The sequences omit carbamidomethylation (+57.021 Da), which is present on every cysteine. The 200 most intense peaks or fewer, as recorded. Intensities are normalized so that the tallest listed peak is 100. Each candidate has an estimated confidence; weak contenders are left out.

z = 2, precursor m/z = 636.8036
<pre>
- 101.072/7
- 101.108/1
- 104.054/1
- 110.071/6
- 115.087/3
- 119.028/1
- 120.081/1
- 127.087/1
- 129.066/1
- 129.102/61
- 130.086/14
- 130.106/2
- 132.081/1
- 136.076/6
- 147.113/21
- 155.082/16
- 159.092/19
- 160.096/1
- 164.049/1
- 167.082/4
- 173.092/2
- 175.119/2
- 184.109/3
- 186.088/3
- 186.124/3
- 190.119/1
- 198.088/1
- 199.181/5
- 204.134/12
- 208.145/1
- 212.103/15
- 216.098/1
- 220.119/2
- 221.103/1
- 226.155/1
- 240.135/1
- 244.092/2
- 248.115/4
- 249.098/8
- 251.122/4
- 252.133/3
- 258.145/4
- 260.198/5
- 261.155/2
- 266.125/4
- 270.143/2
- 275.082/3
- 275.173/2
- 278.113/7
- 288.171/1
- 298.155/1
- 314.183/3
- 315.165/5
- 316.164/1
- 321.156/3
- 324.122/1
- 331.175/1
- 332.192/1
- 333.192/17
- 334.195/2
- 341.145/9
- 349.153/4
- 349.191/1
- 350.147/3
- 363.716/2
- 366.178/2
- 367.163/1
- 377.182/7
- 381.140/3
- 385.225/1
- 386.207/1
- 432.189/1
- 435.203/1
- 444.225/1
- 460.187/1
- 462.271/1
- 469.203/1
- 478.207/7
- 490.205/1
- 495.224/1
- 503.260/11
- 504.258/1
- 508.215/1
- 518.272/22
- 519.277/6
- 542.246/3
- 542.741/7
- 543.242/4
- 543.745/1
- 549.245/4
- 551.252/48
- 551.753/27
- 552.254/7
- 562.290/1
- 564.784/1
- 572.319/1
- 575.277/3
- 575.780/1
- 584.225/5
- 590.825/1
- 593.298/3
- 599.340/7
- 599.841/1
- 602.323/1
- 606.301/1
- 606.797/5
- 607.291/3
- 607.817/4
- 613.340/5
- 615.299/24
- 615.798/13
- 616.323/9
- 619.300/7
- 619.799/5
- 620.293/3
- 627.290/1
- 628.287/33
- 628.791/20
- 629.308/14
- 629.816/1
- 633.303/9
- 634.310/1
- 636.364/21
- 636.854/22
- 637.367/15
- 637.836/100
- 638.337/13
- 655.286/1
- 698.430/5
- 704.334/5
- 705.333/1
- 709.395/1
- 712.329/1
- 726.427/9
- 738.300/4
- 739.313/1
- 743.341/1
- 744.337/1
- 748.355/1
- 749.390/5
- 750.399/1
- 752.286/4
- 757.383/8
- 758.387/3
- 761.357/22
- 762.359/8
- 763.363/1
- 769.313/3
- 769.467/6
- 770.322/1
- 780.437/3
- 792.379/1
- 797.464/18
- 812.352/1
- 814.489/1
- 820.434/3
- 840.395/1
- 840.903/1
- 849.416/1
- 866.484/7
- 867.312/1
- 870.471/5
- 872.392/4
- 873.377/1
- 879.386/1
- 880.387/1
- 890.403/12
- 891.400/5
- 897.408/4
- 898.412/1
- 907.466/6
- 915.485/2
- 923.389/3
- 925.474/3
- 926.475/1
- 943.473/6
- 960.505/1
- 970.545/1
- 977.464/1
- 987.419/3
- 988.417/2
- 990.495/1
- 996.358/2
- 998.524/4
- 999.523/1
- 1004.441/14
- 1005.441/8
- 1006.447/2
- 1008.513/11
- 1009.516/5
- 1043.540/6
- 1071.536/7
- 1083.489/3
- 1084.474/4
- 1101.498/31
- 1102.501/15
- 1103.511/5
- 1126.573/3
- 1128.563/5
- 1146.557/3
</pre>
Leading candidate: (carb)-KPNEGADGQWK - 0.99
Modifications: carbamylation on the N-terminus
Chemical formula: C54H81N17O19
Precursor error: +2.5 ppm
Explained intensity: 45%
Organism: Homo sapiens
Precursor neutral mass: 1271.593 Da
Annotation: 101.072 = imm. Q; 101.108 = imm. K; 129.066 = int. GA; 129.102 = y1-18; 130.086 = y1-17; 130.106 = y1-18 iso1; 147.113 = y1; 159.092 = imm. W; 160.096 = imm. W iso1; 184.109 = int. PN-28; 186.088 = int. GQ; 212.103 = int. PN; 216.098 = int. NE-28; 244.092 = int. NE; 252.133 = b2-17; 316.164 = y2-17; 333.192 = y2; 334.195 = y2 iso1; 341.145 = int. PNE; 366.178 = b3-17; 444.225 = y3-17; 469.203 = int. PNEGA; 495.224 = b4-17; 518.272 = y4; 519.277 = y4 iso1; 542.246 = y10-18^2; 542.741 = y10-17^2; 543.242 = y10-17^2 iso1; 543.745 = y10-17^2 iso2; 551.252 = y10^2; 551.753 = y10^2 iso1; 552.254 = y10^2 iso2; 628.287 = p-17^2; 628.791 = p-17^2 iso1; 633.303 = y5; 634.310 = y5 iso1; 704.334 = y6; 705.333 = y6 iso1; 738.300 = b7-17; 743.341 = y7-18; 744.337 = y7-17; 761.357 = y7; 762.359 = y7 iso1; 763.363 = y7 iso2; 812.352 = b8; 872.392 = y8-18; 873.377 = y8-17; 890.403 = y8; 891.400 = y8 iso1; 923.389 = b9-17; 987.419 = y9-17; 988.417 = y9-17 iso1; 1004.441 = y9; 1005.441 = y9 iso1; 1006.447 = y9 iso2; 1083.489 = y10-18; 1084.474 = y10-17; 1101.498 = y10; 1102.501 = y10 iso1; 1103.511 = y10 iso2

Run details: The sample is from Homo sapiens. Recorded for this sample: material: cell line; strain: SNU119. The proteins were cleaved with trypsin. Fragmentation: HCD.